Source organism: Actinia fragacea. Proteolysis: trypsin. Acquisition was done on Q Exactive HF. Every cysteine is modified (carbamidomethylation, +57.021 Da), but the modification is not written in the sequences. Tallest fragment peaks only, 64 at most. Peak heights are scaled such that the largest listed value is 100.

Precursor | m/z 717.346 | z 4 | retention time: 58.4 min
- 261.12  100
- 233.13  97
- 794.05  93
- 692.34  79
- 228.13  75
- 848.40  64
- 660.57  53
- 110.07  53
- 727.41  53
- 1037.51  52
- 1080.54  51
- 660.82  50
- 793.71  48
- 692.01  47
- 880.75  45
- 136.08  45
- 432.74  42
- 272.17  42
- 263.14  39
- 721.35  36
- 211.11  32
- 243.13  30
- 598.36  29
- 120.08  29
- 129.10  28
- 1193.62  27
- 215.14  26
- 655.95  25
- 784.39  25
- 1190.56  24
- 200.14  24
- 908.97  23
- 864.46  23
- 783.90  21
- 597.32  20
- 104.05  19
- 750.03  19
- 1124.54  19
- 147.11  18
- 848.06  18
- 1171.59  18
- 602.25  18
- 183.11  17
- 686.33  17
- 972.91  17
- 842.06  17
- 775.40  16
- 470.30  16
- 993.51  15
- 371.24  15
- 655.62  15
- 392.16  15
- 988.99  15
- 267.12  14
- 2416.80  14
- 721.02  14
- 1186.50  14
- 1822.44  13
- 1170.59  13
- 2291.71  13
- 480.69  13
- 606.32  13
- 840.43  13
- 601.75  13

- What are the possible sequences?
  1) INPYMSSPCHIEMILSEHEQVVPR | confident

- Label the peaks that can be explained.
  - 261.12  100 [internal-PY]
- 233.13  97 [internal-PY-CO]
- 794.05  93 [y20^3 M+1]
- 692.34  79 [y17^3 M+1]
- 228.13  75 [b2]
- 848.40  64 [n/a]
- 660.57  53 [y22^4]
- 110.07  53 [immonium H]
- 727.41  53 [y6]
- 1037.51  52 [y17^2]
- 1080.54  51 [y9]
- 660.82  50 [y22^4 M+1]
- 793.71  48 [y20^3]
- 692.01  47 [y17^3]
- 880.75  45 [n/a]
- 136.08  45 [immonium Y]
- 432.74  42 [y7^2]
- 272.17  42 [y2]
- 263.14  39 [n/a]
- 721.35  36 [n/a]
- 211.11  32 [b2-NH3]
- 243.13  30 [internal-IE]
- 598.36  29 [y5]
- 120.08  29 [n/a]
- 129.10  28 [n/a]
- 1193.62  27 [y10]
- 215.14  26 [internal-IE-CO]
- 655.95  25 [n/a]
- 784.39  25 [y13^2 M+1]
- 1190.56  24 [n/a]
- 200.14  24 [a2]
- 908.97  23 [y15^2]
- 864.46  23 [y7]
- 783.90  21 [y13^2]
- 597.32  20 [y10^2]
- 104.05  19 [immonium M]
- 750.03  19 [y19^3]
- 1124.54  19 [y19^2]
- 147.11  18 [n/a]
- 848.06  18 [y21^3]
- 1171.59  18 [n/a]
- 602.25  18 [n/a]
- 183.11  17 [n/a]
- 686.33  17 [n/a]
- 972.91  17 [n/a]
- 842.06  17 [n/a]
- 775.40  16 [n/a]
- 470.30  16 [y4]
- 993.51  15 [y8]
- 371.24  15 [y3]
- 655.62  15 [n/a]
- 392.16  15 [internal-PYM]
- 988.99  15 [y16^2]
- 267.12  14 [n/a]
- 2416.80  14 [n/a]
- 721.02  14 [y18^3]
- 1186.50  14 [n/a]
- 1822.44  13 [n/a]
- 1170.59  13 [n/a]
- 2291.71  13 [n/a]
- 480.69  13 [n/a]
- 606.32  13 [y15^3]
- 840.43  13 [y14^2]
- 601.75  13 [n/a]